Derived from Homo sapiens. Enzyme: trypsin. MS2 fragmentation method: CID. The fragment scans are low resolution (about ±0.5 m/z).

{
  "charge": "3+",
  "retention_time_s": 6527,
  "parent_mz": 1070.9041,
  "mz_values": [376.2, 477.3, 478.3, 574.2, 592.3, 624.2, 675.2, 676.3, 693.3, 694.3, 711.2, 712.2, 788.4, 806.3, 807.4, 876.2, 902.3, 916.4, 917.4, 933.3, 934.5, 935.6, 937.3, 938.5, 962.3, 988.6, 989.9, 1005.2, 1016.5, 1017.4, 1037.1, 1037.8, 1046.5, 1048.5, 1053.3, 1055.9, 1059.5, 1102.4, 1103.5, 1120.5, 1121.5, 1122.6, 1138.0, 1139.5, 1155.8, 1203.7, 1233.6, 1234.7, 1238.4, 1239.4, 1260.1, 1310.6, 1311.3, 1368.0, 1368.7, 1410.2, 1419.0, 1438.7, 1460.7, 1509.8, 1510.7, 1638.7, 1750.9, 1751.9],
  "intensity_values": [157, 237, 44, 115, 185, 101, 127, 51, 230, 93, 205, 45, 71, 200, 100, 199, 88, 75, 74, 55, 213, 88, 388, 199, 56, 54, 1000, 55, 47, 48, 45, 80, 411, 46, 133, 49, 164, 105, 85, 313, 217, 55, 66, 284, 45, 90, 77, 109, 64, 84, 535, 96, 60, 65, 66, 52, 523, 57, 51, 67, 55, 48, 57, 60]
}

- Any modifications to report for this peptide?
  Yes. The peptide carries the following: a TMT 6/10/11-plex tag on the N-terminus, carbamidomethylation on C1 and a TMT 6/10/11-plex tag on K24.

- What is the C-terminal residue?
  It is lysine (K).

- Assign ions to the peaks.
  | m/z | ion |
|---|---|
| 376.2 | y1 |
| 477.3 | y2 |
| 592.3 | y3 |
| 806.3 | y5 |
| 934.5 | y6 |
| 1120.5 | y7 |
| 1233.6 | y8 |
| 1460.7 | y10 |
| 1138.0 | y18++ |
| 624.2 | b3 |
| 711.2 | b4 |
| 937.3 | b6 |
| 1238.4 | b9 |
| 1438.7 | b11 |
| 1509.8 | b12 |
| 1750.9 | b14 |
| 876.2 | b14++ |
| 989.9 | b16++ |
| 1046.5 | b17++ |
| 1139.5 | b18++ |
| 1260.1 | b20++ |
| 1310.6 | b21++ |
| 574.2 | y3-H2O |
| 675.2 | y4-H2O |
| 788.4 | y5-H2O |
| 916.4 | y6-H2O |
| 1016.5 | b7-H2O |
| 1037.1 | b17-H2O++ |
| 693.3 | y4 or b4-H2O |
| 478.3 | y2 isotope |
| 712.2 | b4 isotope |
| 807.4 | y5 isotope |
| 935.6 | y6 isotope |
| 1121.5 | y7 isotope |
| 1510.7 | b12 isotope |
| 1751.9 | b14 isotope |

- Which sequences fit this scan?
  (+229.16)-C(+57.02)SFSPEPGFSLAQLNLIWQLTDTK(+229.16), confident, 99%

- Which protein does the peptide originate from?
  CD276 antigen (CD276, Q5ZPR3), residues 50 to 73.

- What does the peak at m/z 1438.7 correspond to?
  m/z 1438.7 is due to b11, that is, the first 11 residues (CSFSPEPGFSL), charge 1+.

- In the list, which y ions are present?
  y1, y2, y3, y5, y6, y7, y8, y10 and y18.